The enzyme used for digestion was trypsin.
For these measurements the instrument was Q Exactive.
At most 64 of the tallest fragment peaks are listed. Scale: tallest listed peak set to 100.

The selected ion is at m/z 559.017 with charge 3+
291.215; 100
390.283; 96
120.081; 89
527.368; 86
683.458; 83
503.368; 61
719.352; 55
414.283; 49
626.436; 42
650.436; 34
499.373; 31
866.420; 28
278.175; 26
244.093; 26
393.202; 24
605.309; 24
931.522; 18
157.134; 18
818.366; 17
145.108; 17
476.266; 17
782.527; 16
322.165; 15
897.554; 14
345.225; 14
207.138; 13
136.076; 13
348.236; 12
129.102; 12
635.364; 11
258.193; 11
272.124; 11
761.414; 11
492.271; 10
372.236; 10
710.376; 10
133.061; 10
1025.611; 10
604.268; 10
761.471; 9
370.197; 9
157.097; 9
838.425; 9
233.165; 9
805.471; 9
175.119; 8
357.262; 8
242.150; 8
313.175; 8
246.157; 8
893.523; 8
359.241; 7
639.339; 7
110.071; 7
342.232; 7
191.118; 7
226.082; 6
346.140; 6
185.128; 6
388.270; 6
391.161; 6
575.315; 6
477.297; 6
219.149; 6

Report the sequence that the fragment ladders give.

For the precursor at m/z 559.017 in charge state 3+, the neutral mass is 1674.029 Da.

Starting from water plus a proton (19.018), the y series reads from the C-terminus:
y1 291.215: +272.197 = K(+144.10)
y2 390.283: +99.068 = V
y3 503.368: +113.085 = L/I
y4 650.436: +147.068 = F
y6 893.523: +243.087 = a gap (could be D + Q, or E + N, or G + W, in either order)
The gap from the last y ion to the whole peptide (MH+) is 781.51, which corresponds to a gap that this step does not resolve

Reading from the N-terminal end, the b series starts at a proton (1.007):
b1 258.193: +257.186 = L/I with the terminal +144.10
b2 357.262: +99.069 = V
b3 414.283: +57.021 = G
b4 527.368: +113.085 = L/I
b5 626.436: +99.068 = V
b6 683.458: +57.022 = G
b7 782.527: +99.069 = V
b8 897.554: +115.027 = D
b9 1025.611: +128.057 = Q

It matches [iTRAQ4plex]-IVGLVGVDQFLVK[iTRAQ4plex], which is 1674.032 Da by calculation. Telling L from I takes more than these masses.

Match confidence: confident, 99%
Ions assigned:
ion	m/z
y1	291.215
y2	390.283
y3	503.368
y4	650.436
y6	893.523
b1	258.193
b2	357.262
b3	414.283
b4	527.368
b5	626.436
b6	683.458
b7	782.527
b8	897.554
b9	1025.611
y5-NH3	761.471
a4	499.373
int(VG-CO)	129.102
int(VG)	157.097
int(DQ)	244.093
int(GVD)	272.124
int(DQF)	391.161
F immonium	120.081
intact tag	145.108